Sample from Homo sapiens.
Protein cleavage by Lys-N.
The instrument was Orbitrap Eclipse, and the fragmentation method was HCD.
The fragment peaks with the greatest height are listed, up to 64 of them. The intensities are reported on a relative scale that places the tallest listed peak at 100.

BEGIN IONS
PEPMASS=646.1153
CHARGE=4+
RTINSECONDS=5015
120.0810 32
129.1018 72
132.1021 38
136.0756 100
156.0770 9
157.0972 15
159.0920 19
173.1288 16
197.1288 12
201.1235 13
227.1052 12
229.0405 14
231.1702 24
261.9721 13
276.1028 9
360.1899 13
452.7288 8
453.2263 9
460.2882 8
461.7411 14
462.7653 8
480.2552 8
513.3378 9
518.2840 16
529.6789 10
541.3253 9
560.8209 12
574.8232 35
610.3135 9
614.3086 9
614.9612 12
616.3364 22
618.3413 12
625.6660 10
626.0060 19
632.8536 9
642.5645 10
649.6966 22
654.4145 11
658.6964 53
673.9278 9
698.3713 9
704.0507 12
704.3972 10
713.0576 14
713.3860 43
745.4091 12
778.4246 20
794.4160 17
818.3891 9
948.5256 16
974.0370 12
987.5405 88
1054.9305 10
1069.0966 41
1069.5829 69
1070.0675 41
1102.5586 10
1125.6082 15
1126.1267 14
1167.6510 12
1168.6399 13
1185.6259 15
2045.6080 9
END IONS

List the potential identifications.
KDHVEGKQILSADLRSPVYLTVL
Est. probability: 99%

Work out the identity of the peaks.
132.1021 -> y1, 136.0756 -> immonium Y, 227.1052 -> b2-NH3, 231.1702 -> y2, 360.1899 -> int. PVY, 453.2263 -> b8-NH3++, 461.7411 -> b8++, 480.2552 -> b4, 518.2840 -> b9++, 574.8232 -> b10++, 618.3413 -> b11++, 658.6964 -> b18+++, 713.0576 -> b19+++, 794.4160 -> b7, 987.5405 -> b18++, 1125.6082 -> b20++

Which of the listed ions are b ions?
b4, b7, b8, b9, b10, b11, b18, b19 and b20.

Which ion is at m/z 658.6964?
The signal at m/z 658.6964 is annotated b18+++: the first 18 residues (KDHVEGKQILSADLRSPV), charge 3+.

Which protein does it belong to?
Puromycin-sensitive aminopeptidase (NPEPPS, P55786), residues 730 to 752.